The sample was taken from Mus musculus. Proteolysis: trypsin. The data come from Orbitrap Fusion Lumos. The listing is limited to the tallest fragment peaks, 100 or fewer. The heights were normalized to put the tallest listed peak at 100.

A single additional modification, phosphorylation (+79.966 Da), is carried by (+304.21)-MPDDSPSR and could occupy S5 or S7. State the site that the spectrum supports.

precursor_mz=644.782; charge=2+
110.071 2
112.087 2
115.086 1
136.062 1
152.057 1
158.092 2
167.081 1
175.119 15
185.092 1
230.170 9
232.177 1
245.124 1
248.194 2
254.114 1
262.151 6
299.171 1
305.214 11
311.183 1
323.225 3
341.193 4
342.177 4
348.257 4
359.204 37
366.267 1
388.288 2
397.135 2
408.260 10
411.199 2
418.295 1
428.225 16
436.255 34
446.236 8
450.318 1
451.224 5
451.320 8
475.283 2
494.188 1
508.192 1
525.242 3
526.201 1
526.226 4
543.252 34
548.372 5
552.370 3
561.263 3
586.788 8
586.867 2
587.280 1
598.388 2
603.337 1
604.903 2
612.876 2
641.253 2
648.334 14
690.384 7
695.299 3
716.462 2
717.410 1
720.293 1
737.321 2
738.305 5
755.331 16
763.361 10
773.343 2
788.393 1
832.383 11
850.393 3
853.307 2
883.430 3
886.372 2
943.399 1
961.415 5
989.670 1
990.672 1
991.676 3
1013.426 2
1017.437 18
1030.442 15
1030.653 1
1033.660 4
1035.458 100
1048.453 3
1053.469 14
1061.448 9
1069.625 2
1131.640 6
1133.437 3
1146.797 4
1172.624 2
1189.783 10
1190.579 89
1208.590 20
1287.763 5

There is a fit between y2 at 262.151 and y3 at 359.204 and S5, and none between y2 at 262.151 and y3 at 359.204 and S7. It is on S5, making the peptide (+304.21)-MPDDS(+79.97)PSR.

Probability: 99%
Fragment annotation:
112.087 → immonium R-NH3
158.092 → y1-NH3
175.119 → y1
245.124 → y2-NH3
262.151 → y2
305.214 → tag ion
341.193 → y3-H2O
342.177 → y3-NH3
359.204 → y3
408.260 → a1
428.225 → y4-H3PO4
436.255 → b1
508.192 → y4-H2O
526.201 → y4
543.252 → y5-H3PO4
648.334 → b3
755.331 → y7-H3PO4
763.361 → b4
832.383 → b5-H3PO4
853.307 → y7